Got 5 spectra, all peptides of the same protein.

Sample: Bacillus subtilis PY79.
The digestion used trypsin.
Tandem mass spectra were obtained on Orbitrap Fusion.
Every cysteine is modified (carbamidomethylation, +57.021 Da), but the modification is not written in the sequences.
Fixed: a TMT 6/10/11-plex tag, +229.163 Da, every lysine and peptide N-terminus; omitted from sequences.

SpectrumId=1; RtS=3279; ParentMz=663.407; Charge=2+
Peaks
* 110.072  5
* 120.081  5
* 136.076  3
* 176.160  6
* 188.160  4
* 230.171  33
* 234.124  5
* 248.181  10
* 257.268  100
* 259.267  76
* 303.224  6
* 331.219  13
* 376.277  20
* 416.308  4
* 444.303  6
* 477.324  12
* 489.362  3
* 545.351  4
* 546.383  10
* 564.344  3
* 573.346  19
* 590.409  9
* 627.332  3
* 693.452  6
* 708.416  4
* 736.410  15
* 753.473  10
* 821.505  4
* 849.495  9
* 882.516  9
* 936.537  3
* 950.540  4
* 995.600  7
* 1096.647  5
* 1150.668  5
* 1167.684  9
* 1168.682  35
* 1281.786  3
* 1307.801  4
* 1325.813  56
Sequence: TIEYLTK
How sure: 99%
Close rivals: none in contention
Marked peaks: {"376.277": "y(1) +K", "477.324": "y(2) +T", "590.409": "y(3) +L", "753.473": "y(4) +Y", "882.516": "y(5) +E", "995.600": "y(6) +I", "331.219": "b(1) +T", "444.303": "b(2) +I", "573.346": "b(3) +E", "736.410": "b(4) +Y", "849.495": "b(5) +L", "950.540": "b(6) +T", "303.224": "a(1)", "416.308": "a(2)", "545.351": "a(3)", "708.416": "a(4)", "821.505": "a(5)", "1325.813": "p", "136.076": "imm(Y)", "230.171": "intact tag"}

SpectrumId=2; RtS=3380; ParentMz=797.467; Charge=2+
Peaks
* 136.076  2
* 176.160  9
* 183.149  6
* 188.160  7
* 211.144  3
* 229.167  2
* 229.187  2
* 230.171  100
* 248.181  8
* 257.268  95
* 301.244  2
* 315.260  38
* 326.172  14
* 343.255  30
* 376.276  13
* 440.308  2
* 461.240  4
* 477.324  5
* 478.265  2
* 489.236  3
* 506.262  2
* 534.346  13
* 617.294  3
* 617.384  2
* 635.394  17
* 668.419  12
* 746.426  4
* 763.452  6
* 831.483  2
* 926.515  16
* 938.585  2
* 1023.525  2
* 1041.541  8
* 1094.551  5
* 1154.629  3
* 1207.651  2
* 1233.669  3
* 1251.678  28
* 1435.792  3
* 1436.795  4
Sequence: IPLDYQTGTK
How sure: 99%
Close rivals: none in contention
Marked peaks: {"376.276": "y(1) +K", "477.324": "y(2) +T", "534.346": "y(3) +G", "635.394": "y(4) +T", "763.452": "y(5) +Q", "926.515": "y(6) +Y", "1041.541": "y(7) +D", "1154.629": "y(8) +L", "1251.678": "y(9) +P", "343.255": "b(1) +I", "440.308": "b(2) +P", "668.419": "b(4) +LD", "831.483": "b(5) +Y", "617.384": "y(4)-H2O", "746.426": "y(5)-NH3", "1023.525": "y(7)-H2O", "1233.669": "y(9)-H2O", "315.260": "a(1)", "183.149": "internal-PL-CO", "211.144": "internal-PL", "326.172": "internal-PLD", "489.236": "internal-PLDY", "617.294": "internal-PLDYQ", "136.076": "imm(Y)", "230.171": "intact tag"}

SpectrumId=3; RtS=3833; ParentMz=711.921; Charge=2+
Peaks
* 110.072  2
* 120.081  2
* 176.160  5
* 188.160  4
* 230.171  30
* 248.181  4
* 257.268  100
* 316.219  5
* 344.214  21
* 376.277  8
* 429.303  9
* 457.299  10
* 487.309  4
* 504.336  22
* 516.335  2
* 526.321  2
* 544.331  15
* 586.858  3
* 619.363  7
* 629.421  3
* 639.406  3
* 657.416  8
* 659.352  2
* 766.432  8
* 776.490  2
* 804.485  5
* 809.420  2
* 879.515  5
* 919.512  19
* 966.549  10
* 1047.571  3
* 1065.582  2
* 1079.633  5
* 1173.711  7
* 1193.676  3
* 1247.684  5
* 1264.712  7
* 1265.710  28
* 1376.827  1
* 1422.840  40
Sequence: NISLFDQK
How sure: 99%
Close rivals: none in contention
Marked peaks: {"376.277": "y(1) +K", "504.336": "y(2) +Q", "619.363": "y(3) +D", "766.432": "y(4) +F", "879.515": "y(5) +L", "966.549": "y(6) +S", "1079.633": "y(7) +I", "344.214": "b(1) +N", "457.299": "b(2) +I", "544.331": "b(3) +S", "657.416": "b(4) +L", "804.485": "b(5) +F", "919.512": "b(6) +D", "1047.571": "b(7) +Q", "487.309": "y(2)-NH3", "526.321": "b(3)-H2O", "639.406": "b(4)-H2O", "316.219": "a(1)", "429.303": "a(2)", "516.335": "a(3)", "629.421": "a(4)", "776.490": "a(5)", "1422.840": "p", "120.081": "imm(F)", "230.171": "intact tag"}

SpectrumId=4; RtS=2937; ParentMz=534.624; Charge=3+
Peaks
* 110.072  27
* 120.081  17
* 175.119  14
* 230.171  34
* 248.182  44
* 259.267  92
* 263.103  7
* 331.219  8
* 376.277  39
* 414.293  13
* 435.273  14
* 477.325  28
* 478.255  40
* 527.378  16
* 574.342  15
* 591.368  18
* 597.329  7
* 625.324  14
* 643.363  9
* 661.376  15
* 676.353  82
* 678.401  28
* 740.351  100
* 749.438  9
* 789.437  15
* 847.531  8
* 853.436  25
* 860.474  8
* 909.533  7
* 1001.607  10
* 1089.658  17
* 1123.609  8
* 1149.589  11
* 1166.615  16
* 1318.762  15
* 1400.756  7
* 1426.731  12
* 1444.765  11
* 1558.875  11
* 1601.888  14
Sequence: TM[Oxidation]FDLASNTK
How sure: 99%
Close rivals: none in contention
Marked peaks: {"376.277": "y(1) +K", "477.325": "y(2) +T", "591.368": "y(3) +N", "678.401": "y(4) +S", "749.438": "y(5) +A", "331.219": "b(1) +T", "478.255": "b(2) +M[Oxidation]", "625.324": "b(3) +F", "740.351": "b(4) +D", "853.436": "b(5) +L", "574.342": "y(3)-NH3", "661.376": "y(4)-NH3", "676.353": "b(4)-CH4SO", "789.437": "b(5)-CH4SO", "860.474": "b(6)-CH4SO", "597.329": "a(3)", "263.103": "internal-FD", "120.081": "imm(F)", "230.171": "intact tag"}

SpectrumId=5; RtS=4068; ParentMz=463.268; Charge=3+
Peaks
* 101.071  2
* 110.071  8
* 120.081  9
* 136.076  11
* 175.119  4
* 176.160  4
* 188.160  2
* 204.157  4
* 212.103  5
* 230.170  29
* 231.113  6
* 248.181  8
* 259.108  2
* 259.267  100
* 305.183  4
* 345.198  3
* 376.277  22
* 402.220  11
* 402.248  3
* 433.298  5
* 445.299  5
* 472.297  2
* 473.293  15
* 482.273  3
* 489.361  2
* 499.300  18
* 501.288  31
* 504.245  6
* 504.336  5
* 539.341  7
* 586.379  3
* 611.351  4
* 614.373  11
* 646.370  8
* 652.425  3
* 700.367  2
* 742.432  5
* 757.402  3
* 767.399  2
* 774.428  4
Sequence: DGVIQFPNIR
How sure: 99%
Close rivals: none in contention
Marked peaks: {"175.119": "y(1) +R", "402.248": "y(3) +NI", "499.300": "y(4) +P", "646.370": "y(5) +F", "774.428": "y(6) +Q", "345.198": "b(1) +D", "402.220": "b(2) +G", "501.288": "b(3) +V", "614.373": "b(4) +I", "742.432": "b(5) +Q", "482.273": "y(4)-NH3", "757.402": "y(6)-NH3", "473.293": "a(3)", "586.379": "a(4)", "101.071": "imm(Q)", "120.081": "imm(F)", "230.170": "intact tag"}

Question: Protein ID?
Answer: N-acetylmuramyl-L-alanine amidase (amiE, O05213).

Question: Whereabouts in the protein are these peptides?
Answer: TMFDLASNTK (105-114), TIEYLTK (193-199), IPLDYQTGTK (200-209), DGVIQFPNIR (274-283), NISLFDQK (331-338).

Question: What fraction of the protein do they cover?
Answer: 45 of 441 residues covered (10%).